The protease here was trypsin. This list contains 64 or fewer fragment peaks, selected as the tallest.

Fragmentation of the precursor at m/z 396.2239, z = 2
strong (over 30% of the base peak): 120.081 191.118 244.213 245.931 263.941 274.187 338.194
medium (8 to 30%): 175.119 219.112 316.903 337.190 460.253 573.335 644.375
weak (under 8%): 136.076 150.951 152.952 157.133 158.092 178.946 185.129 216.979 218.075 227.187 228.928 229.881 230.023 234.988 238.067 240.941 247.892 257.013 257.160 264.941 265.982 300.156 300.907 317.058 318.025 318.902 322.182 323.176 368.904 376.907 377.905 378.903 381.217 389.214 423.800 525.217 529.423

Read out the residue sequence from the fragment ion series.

The precursor appears at m/z 396.2239 with charge 2+; its neutral mass is 790.433 Da.

In the y series, reading runs from the C-terminus and begins at water plus a proton (19.018):
y1 175.119: +156.101 = R
y2 274.187: +99.068 = V
y3 389.214: +115.027 = D
y4 460.253: +71.039 = A
y5 573.335: +113.082 = L/I
y6 644.375: +71.040 = A
Final y -> MH+: 147.07 = F

Sequence matched: FALADVR (theoretical mass 790.434 Da). Caveat: nothing in these steps tells L from I.

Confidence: 99%
Interpreted peaks: immonium F = 120.081 | int. AL-28 = 157.133 | y1-17 = 158.092 | y1 = 175.119 | int. AL = 185.129 | a2 = 191.118 | b2 = 219.112 | y2-17 = 257.160 | y2 = 274.187 | int. LAD = 300.156 | y3 = 389.214 | y4 = 460.253 | y5 = 573.335 | y6 = 644.375